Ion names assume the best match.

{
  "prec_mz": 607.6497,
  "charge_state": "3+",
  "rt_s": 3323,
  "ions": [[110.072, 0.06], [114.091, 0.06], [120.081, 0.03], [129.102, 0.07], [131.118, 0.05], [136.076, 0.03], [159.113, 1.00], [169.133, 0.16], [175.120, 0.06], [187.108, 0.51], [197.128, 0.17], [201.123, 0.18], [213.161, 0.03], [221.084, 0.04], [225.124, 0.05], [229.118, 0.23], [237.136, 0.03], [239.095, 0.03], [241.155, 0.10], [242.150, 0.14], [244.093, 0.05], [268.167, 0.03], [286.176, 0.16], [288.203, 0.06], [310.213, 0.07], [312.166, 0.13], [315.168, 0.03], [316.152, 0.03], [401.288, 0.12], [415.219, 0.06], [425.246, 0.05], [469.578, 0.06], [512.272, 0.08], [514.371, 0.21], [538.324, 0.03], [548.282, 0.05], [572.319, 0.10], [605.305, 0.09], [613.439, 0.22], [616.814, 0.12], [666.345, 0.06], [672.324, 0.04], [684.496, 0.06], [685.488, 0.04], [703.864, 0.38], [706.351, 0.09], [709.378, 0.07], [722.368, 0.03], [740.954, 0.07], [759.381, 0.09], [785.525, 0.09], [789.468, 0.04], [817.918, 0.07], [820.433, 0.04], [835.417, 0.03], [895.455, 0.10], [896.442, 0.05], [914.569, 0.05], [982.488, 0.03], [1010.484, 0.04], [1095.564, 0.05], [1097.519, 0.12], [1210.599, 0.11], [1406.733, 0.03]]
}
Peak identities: a2 at 159.113; b2 at 187.108; y12²⁺ at 703.864; VE internal at 229.118; LS internal at 201.123; PV internal at 197.128; PV-CO internal at 169.133; b3 at 286.176; y3 at 312.166; y9 at 1097.519; y10 at 1210.599; y7 at 895.455; y5 at 572.319; y13-H2O²⁺ at 759.381; b5 at 512.272; y14²⁺ at 817.918; PVL internal at 310.213; y6 at 709.378; b4 at 415.219; imm(H) at 110.072; y4 at 425.246; y8 at 1010.484; VL internal at 213.161; HV internal at 237.136; imm(F) at 120.081; b3-H2O at 268.167; y12 at 1406.733; LSD internal at 316.152
Likeliest peptide: SVVEPVLSDWHFLHVG
Estimated confidence: 99%
Chemical formula: C86H125N21O23 | Calculated monoisotopic mass: 1819.9257 Da | Explained intensity: 63% | Cleavages seen: 12 of 15 | Organism: Homo sapiens | Neutral mass: 1819.927 Da | Stretches of unproven order: S1-V2, H14-G16

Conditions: Origin (species): Homo sapiens. Dissociation method: HCD.